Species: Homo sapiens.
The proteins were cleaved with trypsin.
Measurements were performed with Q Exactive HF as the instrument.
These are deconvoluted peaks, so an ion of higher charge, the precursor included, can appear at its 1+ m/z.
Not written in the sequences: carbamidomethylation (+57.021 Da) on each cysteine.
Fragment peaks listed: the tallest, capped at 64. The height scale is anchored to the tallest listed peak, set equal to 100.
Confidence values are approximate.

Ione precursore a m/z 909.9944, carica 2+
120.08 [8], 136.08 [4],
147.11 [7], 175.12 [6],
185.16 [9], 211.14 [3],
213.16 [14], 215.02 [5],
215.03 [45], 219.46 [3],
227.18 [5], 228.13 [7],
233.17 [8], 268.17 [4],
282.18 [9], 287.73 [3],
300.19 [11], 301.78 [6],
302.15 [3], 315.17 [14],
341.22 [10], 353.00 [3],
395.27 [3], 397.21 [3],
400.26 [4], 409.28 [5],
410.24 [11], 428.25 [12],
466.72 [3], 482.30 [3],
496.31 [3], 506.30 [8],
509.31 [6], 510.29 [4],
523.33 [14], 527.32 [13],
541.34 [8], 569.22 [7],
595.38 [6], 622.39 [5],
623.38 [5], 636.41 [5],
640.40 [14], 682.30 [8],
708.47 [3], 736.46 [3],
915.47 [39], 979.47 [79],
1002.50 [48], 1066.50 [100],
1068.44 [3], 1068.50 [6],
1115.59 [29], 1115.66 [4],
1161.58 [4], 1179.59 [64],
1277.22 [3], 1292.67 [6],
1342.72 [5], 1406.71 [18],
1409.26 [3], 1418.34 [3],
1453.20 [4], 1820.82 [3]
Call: LVSLNLLSPTVLSM[Oxidation]CR
Probability correct: 0.99
Other candidates: none in contention
Molecular formula: C78H139N21O24S2
Mass error: -0.0 ppm
Explained intensity: 73%
Bonds covered: 10 of 15
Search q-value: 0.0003
Stretches of unproven order: L1-V2, P9-V11, S13-C15
Fragment ions: 175.12 y1 | 185.16 a2 | 213.16 b2 | 227.18 int(LL) | 228.13 int(LN) | 282.18 b3-H2O | 300.19 b3 | 315.17 int(SLN) | 341.22 int(LNL) | 395.27 b4-H2O | 428.25 int(SLNL) | 509.31 b5-H2O | 510.29 b5-NH3 | 527.32 b5 | 569.22 y4 | 622.39 b6-H2O | 623.38 b6-NH3 | 640.40 b6 | 682.30 y5 | 736.46 b7-NH3 | 915.47 y8-CH4SO | 979.47 y8 | 1002.50 y9-CH4SO | 1066.50 y9 | 1115.59 y10-CH4SO | 1161.58 y10-H2O | 1179.59 y10 | 1292.67 y11 | 1342.72 y12-CH4SO | 1406.71 y12